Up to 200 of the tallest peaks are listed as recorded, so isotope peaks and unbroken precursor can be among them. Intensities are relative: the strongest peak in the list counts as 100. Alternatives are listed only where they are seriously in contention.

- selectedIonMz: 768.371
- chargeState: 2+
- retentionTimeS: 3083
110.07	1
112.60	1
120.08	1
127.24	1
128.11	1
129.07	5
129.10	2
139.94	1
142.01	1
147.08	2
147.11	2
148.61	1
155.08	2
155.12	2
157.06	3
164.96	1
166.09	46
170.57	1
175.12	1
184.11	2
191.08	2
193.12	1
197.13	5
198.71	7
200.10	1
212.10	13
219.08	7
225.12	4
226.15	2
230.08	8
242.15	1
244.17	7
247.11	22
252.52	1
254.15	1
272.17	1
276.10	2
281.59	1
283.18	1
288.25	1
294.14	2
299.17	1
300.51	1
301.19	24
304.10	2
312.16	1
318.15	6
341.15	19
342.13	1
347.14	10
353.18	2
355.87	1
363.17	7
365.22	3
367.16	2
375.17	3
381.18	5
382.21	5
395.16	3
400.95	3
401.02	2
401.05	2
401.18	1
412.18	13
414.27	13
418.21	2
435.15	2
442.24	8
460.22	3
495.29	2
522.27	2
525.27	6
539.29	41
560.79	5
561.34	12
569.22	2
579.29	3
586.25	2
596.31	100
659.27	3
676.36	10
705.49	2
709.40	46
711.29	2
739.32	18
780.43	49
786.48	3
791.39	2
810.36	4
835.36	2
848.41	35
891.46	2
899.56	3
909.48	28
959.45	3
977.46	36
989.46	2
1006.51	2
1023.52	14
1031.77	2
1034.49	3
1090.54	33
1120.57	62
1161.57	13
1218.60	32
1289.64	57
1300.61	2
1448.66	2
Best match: VM[+15.9949]AGALEGDDFIGPK - 99%
Elemental formula: C67H106N16O23S
Theoretical neutral mass: 1534.7337 Da
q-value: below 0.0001
From protein: Actin, putative (G4LW08)
Organism: Schistosoma mansoni
Order not shown by the fragments: V1-M2
Peak annotations: {"120.08": "imm F", "129.10": "y1-H2O", "147.11": "y1", "200.10": "internal AGA", "226.15": "y2-H2O", "242.15": "internal GAL", "244.17": "y2", "247.11": "b2", "254.15": "b3-CH4SO", "276.10": "internal M[+15.9949]AG", "283.18": "y3-H2O", "301.19": "y3", "318.15": "b3", "347.14": "internal M[+15.9949]AGA", "375.17": "b4", "382.21": "b5-CH4SO", "414.27": "y4", "435.15": "internal GDDF", "495.29": "b6-CH4SO", "561.34": "y5", "676.36": "y6", "791.39": "y7", "848.41": "y8", "959.45": "y9-H2O", "977.46": "y9", "1090.54": "y10", "1161.57": "y11", "1218.60": "y12", "1289.64": "y13"}

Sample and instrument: Taxon: Schistosoma mansoni. Experimental condition: material: esophageal fragment of adult worm; time: adult, 45 days after mouse infection. Cleaved with trypsin. Recorded on Q Exactive HF.